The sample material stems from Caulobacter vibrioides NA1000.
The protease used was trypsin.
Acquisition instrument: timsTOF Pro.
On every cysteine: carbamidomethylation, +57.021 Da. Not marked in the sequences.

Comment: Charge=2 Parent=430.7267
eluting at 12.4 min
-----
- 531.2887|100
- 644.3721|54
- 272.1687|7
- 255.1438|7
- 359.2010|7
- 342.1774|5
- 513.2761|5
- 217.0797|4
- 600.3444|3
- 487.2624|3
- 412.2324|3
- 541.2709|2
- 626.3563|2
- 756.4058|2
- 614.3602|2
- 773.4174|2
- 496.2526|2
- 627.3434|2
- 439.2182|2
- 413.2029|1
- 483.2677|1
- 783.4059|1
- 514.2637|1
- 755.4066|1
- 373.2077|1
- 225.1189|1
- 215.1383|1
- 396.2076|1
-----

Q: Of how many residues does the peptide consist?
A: 8 amino acid residues.

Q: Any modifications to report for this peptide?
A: No, none to report.

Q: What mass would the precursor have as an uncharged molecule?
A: The calculation (m/z − 1.00728) × 2 returns 859.439 Da.

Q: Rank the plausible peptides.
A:
1. SEITASPR | secure

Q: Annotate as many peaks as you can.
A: 215.1383 int. IT | 217.0797 b2 | 255.1438 y2-NH3 | 272.1687 y2 | 342.1774 y3-NH3 | 359.2010 y3 | 373.2077 int. ITAS | 412.2324 y4-H2O | 413.2029 b4-H2O | 513.2761 y5-H2O | 514.2637 y5-NH3 | 531.2887 y5 | 626.3563 y6-H2O | 627.3434 y6-NH3 | 644.3721 y6 | 755.4066 y7-H2O | 773.4174 y7

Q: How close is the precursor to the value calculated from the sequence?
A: The error is -1.3 ppm relative to the theoretical m/z of 430.7272.

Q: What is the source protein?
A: Biotin synthase (bioB, B8H640), residues 2 to 9.

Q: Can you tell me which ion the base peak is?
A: That peak, m/z 531.2887, is y5: the last 5 residues (TASPR), charge 1+.

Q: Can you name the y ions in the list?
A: y2, y3, y5, y6 and y7.